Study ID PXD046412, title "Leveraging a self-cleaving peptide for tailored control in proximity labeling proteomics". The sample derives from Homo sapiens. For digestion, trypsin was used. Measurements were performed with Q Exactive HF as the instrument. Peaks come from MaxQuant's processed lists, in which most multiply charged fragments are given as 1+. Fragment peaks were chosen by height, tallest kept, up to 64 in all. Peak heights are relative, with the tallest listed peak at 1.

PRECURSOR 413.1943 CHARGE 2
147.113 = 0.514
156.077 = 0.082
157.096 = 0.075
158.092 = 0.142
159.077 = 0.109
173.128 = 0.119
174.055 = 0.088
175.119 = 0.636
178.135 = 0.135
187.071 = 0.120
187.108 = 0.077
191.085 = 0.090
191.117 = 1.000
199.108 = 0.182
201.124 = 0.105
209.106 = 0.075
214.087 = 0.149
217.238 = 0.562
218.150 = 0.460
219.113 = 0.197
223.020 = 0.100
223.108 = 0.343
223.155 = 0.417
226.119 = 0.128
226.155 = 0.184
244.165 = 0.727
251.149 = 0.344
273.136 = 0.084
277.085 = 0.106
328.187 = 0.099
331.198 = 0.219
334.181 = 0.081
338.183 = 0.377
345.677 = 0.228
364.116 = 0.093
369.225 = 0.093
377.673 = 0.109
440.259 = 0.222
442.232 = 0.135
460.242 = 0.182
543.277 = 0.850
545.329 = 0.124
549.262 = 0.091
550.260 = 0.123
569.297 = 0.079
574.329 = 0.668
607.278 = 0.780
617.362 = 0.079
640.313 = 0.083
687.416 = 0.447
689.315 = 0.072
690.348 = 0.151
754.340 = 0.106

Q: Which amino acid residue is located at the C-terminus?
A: Lysine, symbol K.

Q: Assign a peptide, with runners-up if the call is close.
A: AFM(ox)ESPK - 99%

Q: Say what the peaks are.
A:
y1: 147.113
a2: 191.117
b2: 219.113
y2-H2O: 226.155
y2: 244.165
y3: 331.198
y6-CH4SO^2: 345.677
int M(ox)ES: 364.116
y6^2: 377.673
y4-H2O: 442.232
y4: 460.242
y5-CH4SO: 543.277
y5: 607.278
y6-CH4SO: 690.348
y6: 754.340

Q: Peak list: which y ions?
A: y1, y2, y3, y4, y5 and y6.

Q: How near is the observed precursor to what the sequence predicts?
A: The computed m/z is 413.1942; the error is therefore +0.2 ppm.

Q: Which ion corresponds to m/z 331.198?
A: The identity of the m/z 331.198 peak is y3: the last 3 residues (SPK), charge 1+.

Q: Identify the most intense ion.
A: m/z 191.117 = a2; the first 2 residues (AF), charge 1+, minus CO.